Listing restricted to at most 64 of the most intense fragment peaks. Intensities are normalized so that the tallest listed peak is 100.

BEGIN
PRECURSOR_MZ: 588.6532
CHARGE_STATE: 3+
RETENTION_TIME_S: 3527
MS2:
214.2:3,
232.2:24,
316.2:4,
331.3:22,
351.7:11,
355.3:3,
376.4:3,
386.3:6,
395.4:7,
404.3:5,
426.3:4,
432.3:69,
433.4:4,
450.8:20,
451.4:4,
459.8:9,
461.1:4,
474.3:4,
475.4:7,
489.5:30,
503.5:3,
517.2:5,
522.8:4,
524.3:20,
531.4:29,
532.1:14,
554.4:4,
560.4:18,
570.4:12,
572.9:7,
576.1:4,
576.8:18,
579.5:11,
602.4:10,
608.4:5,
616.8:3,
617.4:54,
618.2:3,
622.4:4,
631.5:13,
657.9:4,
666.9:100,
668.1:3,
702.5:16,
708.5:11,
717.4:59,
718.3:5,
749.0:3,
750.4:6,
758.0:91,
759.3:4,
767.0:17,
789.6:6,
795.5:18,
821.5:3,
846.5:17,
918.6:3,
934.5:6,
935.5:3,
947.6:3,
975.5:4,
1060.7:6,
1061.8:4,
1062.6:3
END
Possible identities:
1) (+304.21)-VVGAASEQ(+0.98)DAVTVGR: high
Molecular formula: C68[13C]7H127N19[15N]2O27 | Calculated mass: 1762.9386 Da | Intensity explained: 76% | From protein: Arginine biosynthesis bifunctional protein ArgJ (argJ, A0A5P2BT53) | Location: 283-297 | Taxon: Streptomyces venezuelae | Residues whose order the peaks leave open: none
Peak assignments: 232.2 = y2, 331.3 = y3, 432.3 = y4, 531.4 = y5, 602.4 = y6, 846.5 = y8, 975.5 = y9, 532.1 = y10^2+, 404.3 = b1, 503.5 = b2, 560.4 = b3, 702.5 = b5, 789.6 = b6, 918.6 = b7, 459.8 = b7^2+, 524.3 = b8^2+, 617.4 = b10^2+, 666.9 = b11^2+, 767.0 = b13^2+, 795.5 = b14^2+, 214.2 = y2-H2O, 450.8 = b7-H2O^2+, 657.9 = b11-H2O^2+, 708.5 = b12-H2O^2+, 758.0 = b13-H2O^2+, 376.4 = a1, 475.4 = a2, 631.5 = y13^2+ or b4, 717.4 = y7 or b12^2+, 433.4 = y4 13C

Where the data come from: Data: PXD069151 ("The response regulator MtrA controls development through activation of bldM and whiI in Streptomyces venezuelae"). The sample comes from Streptomyces venezuelae. Conditions of this sample: strain: NRRL B-65442; material: mycelium from agar colonies; time: 5 days; mixed channels: wild type and mtrA deletion, each on MYM agar and R2YE agar; genome: NZ_CP018074.1. The protease used was trypsin. Tandem mass spectra were obtained on Orbitrap Eclipse by means of CID fragmentation. Low-resolution MS/MS; allow 0.5 m/z on fragment masses.